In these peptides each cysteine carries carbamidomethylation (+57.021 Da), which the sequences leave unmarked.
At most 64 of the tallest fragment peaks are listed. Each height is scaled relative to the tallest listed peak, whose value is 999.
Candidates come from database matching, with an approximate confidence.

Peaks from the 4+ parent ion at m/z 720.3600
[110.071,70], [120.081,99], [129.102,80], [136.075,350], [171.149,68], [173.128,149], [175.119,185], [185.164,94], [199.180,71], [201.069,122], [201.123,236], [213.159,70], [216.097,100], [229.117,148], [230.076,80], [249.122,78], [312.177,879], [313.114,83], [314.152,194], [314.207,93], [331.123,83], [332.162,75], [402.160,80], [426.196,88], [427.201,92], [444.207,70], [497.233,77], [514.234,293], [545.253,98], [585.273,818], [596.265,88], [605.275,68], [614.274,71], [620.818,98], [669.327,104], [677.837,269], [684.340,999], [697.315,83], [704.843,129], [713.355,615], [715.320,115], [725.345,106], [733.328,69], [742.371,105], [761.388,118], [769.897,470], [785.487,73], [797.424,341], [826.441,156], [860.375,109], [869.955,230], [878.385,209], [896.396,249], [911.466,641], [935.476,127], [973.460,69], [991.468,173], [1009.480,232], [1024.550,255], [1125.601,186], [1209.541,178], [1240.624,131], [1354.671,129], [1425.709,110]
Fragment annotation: y(1) +R = 175.119; y(2) +H = 312.177; y(3) +D = 427.201; y(4) +S = 514.234; y(5) +A = 585.273; y(6) +V = 684.340; y(7) +I = 797.424; y(8) +N = 911.466; y(9) +L = 1024.550; y(10) +T = 1125.601; y(11) +D = 1240.624; y(11)++ = 620.818; y(12) +N = 1354.671; y(12)++ = 677.837; y(13) +A = 1425.709; y(13)++ = 713.355; y(14)++ +L = 769.897; y(15)++ +L = 826.441; y(16)++ +S = 869.955; y(17)++ +M = 935.476; b(2) +LD = 229.117; b(4) +TN = 444.207; b(5) +T = 545.253; b(7) +ST = 733.328; b(8) +Y = 896.396; b(9) +L = 1009.480; y(12)-NH3++ = 669.327; y(13)-NH3++ = 704.843; y(14)-NH3++ = 761.388; b(4)-H2O = 426.196; b(6)-H2O = 614.274; b(7)-H2O = 715.320; b(8)-H2O = 878.385; b(9)-H2O = 991.468; b(11)-H2O = 1209.541; a(2) = 201.123; int IV-CO = 185.164; int IV = 213.159; int TN = 216.097; int ND = 230.076; int DTN-H2O = 313.114; int LMS-H2O = 314.152; int SLL = 314.207; int DTN = 331.123; int LMS = 332.162; int ANDT = 402.160; imm H = 110.071; imm Y = 136.075
First choice: LDTNTSTYLMSLLANDTLNIVASDHR (99%)
Calculated monoisotopic mass: 2877.4178 Da; Share of listed intensity explained: 88%; Taxon: Homo sapiens; Measured neutral mass: 2877.411 Da; Order not shown by the fragments: L1-D2, T3-N4, S6-T7

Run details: The sample derives from Homo sapiens. Enzyme: trypsin. Fragmentation by HCD.